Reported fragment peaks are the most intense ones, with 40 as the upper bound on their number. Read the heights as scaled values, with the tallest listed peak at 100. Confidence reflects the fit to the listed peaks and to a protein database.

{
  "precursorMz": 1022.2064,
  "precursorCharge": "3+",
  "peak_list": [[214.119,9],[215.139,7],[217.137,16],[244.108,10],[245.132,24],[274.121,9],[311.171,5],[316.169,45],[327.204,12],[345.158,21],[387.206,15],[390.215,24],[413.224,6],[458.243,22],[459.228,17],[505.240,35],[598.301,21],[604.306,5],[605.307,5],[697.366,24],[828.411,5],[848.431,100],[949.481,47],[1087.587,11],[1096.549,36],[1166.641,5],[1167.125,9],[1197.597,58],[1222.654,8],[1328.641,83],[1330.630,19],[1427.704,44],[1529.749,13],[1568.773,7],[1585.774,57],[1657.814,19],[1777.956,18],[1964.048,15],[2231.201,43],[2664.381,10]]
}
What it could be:
1) TIWGFQTGPLWGGFAQYTRLPEVNVVK (90%)
PTMs: none | Theoretical neutral mass: 3063.5971 Da | Backbone bonds with an ion: 9 of 26 | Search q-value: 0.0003 | From protein: Putative NAD-dependent alcohol dehydrogenase (adh4, A0A060HUC6) | Position in protein: 112-138 | Precursor neutral mass: 3063.597 Da | Order taken from the database: T1-I2, P9-L10, G12-K27
Interpreted peaks: 215.139 [b2+], 458.243 [b4+], 605.307 [b5+], 1087.587 [y19++], 1166.641 [y21++], 1777.956 [y16+], 1964.048 [y17+], 2231.201 [y20+], 2664.381 [y24+]

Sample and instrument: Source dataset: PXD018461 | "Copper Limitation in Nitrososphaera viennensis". Sample: Nitrososphaera viennensis EN76. Recorded for this sample: strain: EN76; material: cells; treatment: copper limitation (TETA chelator); time: 13 days; extract: TRIzol protein extract. Proteolytic enzyme: trypsin. MS/MS acquired on Q Exactive Plus. These are deconvoluted peaks, so an ion of higher charge, the precursor included, can appear at its 1+ m/z.